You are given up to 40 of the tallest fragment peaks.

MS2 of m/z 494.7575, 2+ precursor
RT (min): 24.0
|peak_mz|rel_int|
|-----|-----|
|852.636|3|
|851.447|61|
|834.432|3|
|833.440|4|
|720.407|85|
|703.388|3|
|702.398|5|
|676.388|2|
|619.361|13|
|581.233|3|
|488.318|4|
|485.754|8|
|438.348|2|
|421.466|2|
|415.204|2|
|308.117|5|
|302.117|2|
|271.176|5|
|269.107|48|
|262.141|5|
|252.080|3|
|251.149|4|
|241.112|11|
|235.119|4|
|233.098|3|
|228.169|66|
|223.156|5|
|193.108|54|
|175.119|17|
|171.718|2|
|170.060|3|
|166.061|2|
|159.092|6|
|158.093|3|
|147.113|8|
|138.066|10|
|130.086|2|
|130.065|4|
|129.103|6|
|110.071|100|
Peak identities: 110.071 = imm. H, 158.093 = y1-NH3, 175.119 = y1, 233.098 = int(MT), 241.112 = a2, 269.107 = b2, 271.176 = y2-NH3, 485.754 = p-H2O++, 488.318 = y4, 619.361 = y5, 702.398 = y6-H2O, 720.407 = y6, 833.440 = y7-H2O, 851.447 = y7
First choice: HMTMSILR
Estimated confidence: 99%
Mods: none | Molecular formula: C41H73N13O11S2 | Precursor mass error: +1.1 ppm | Matched intensity: 63% | Backbone bonds with an ion: 5 of 7 | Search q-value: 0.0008 | From protein: Inactive serine protease 54 (PRSS54, F7C934) | Residues: 167-174 | Taxon: Equus caballus | Measured neutral mass: 987.500 Da | Order not fixed by the main ion series: S5-L7

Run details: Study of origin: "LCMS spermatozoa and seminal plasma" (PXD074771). The sample was sourced from Equus caballus. Experimental condition: material: spermatozoa (semen pellet). Protein cleavage by trypsin. Acquired on Q Exactive HF with HCD.